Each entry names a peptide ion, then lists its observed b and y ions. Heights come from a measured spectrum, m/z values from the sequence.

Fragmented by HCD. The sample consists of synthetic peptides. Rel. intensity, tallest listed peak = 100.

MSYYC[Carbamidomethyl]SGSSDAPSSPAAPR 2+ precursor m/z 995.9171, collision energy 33
175.119 -- 21 "y1"
272.172 -- 28 "y2"
343.209 -- 17 "y3"
382.143 -- 30 "b3"
414.246 -- 8 "y4"
511.299 -- 56 "y5"
598.331 -- 21 "y6"
782.416 -- 100 "y8"
853.453 -- 80 "y9"
1055.512 -- 39 "y11"
1142.544 -- 29 "y12"
1199.565 -- 52 "y13"
1286.597 -- 83 "y14"
1446.628 -- 57 "y15"
1609.691 -- 11 "y16"

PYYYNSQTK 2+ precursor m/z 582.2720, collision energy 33
147.113 -- 7 "y1"
248.160 -- 12 "y2"
261.123 -- 54 "b2"
376.219 -- 9 "y3"
424.187 -- 13 "b3"
452.214 -- 1 "y7^2"
463.251 -- 20 "y4"
577.294 -- 24 "y5"
587.250 -- 2 "b4"
701.293 -- 3 "b5"
740.357 -- 50 "y6"
788.325 -- 1 "b6"
903.421 -- 100 "y7"
916.384 -- 1 "b7"
1066.484 -- 56 "y8"

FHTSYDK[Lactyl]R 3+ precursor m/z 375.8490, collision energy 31
175.119 -- 22 "y1"
188.121 -- 4 "y2^2"
193.595 -- 1 "b3^2"
245.635 -- 4 "y3^2"
285.135 -- 32 "b2"
327.166 -- 3 "y4^2"
370.682 -- 1 "y5^2"
375.235 -- 100 "y2"
386.182 -- 10 "b3"
421.206 -- 1 "y6^2"
473.214 -- 20 "b4"
490.262 -- 60 "y3"
636.278 -- 4 "b5"
653.325 -- 4 "y4"
740.357 -- 1 "y5"
751.305 -- 1 "b6"
841.405 -- 1 "y6"

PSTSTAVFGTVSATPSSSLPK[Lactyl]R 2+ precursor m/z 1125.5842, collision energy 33
175.119 -- 23 "y1"
185.092 -- 8 "b2"
286.140 -- 11 "b3"
373.172 -- 12 "b4"
472.288 -- 25 "y3"
545.257 -- 27 "b6"
644.325 -- 19 "b7"
943.521 -- 63 "y8"
1044.568 -- 23 "y9"
1115.605 -- 16 "y10"
1202.638 -- 74 "y11"
1301.706 -- 36 "y12"
1402.754 -- 25 "y13"
1459.775 -- 82 "y14"
1606.844 -- 100 "y15"
1705.912 -- 22 "y16"
1776.949 -- 15 "y17"

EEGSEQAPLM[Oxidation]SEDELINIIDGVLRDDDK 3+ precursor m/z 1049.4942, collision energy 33
147.113 -- 19 "y1"
259.092 -- 19 "b2"
262.140 -- 22 "y2"
316.114 -- 8 "b3"
377.167 -- 8 "y3"
459.238 -- 13 "y8^2"
648.295 -- 14 "y5"
686.857 -- 7 "y12^2"
731.284 -- 21 "b7"
761.379 -- 13 "y6"
917.469 -- 100 "y8"
921.976 -- 8 "y16^2"
986.497 -- 8 "y17^2"
1032.496 -- 51 "y9"
1103.531 -- 11 "y19^2"
1145.580 -- 70 "y10"
1208.599 -- 51 "y21^2"
1244.118 -- 8 "y22^2"
1258.664 -- 26 "y11"
1372.707 -- 51 "y12"
1444.695 -- 9 "y26^2"
1485.791 -- 28 "y13"
1598.875 -- 11 "y14"
1971.987 -- 10 "y17"

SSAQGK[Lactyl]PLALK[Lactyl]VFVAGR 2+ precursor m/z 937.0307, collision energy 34
175.071 -- 2 "b2"
175.119 -- 4 "y1"
232.140 -- 2 "y2"
246.108 -- 1 "b3"
303.178 -- 4 "y3"
374.167 -- 3 "b4"
402.246 -- 3 "y4"
431.188 -- 2 "b5"
549.314 -- 6 "y5"
621.882 -- 1 "y11^2"
631.305 -- 3 "b6"
648.383 -- 5 "y6"
721.940 -- 1 "y12^2"
848.499 -- 6 "y7"
961.583 -- 7 "y8"
1032.620 -- 9 "y9"
1145.704 -- 3 "y10"
1242.757 -- 100 "y11"
1442.873 -- 3 "y12"
1499.894 -- 11 "y13"
1627.953 -- 1 "y14"

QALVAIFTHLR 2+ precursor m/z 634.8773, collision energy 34
175.119 -- 19 "y1"
200.103 -- 32 "b2"
288.203 -- 4 "y2"
313.187 -- 40 "b3"
337.193 -- 2 "y5^2"
393.735 -- 2 "y6^2"
412.255 -- 4 "b4"
425.262 -- 6 "y3"
429.253 -- 2 "y7^2"
478.787 -- 1 "y8^2"
483.293 -- 3 "b5"
526.310 -- 15 "y4"
673.378 -- 47 "y5"
786.462 -- 44 "y6"
857.499 -- 100 "y7"
956.568 -- 60 "y8"
1069.652 -- 44 "y9"
1140.689 -- 6 "y10"

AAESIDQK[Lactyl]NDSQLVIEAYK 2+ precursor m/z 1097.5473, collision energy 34
143.081 -- 89 "b2"
147.113 -- 56 "y1"
272.124 -- 22 "b3"
310.176 -- 74 "y2"
359.156 -- 40 "b4"
381.213 -- 95 "y3"
510.256 -- 100 "y4"
623.340 -- 94 "y5"
722.408 -- 51 "y6"
835.492 -- 27 "y7"
1050.583 -- 53 "y9"
1165.610 -- 31 "y10"
1279.653 -- 52 "y11"
1479.769 -- 49 "y12"
1722.854 -- 32 "y14"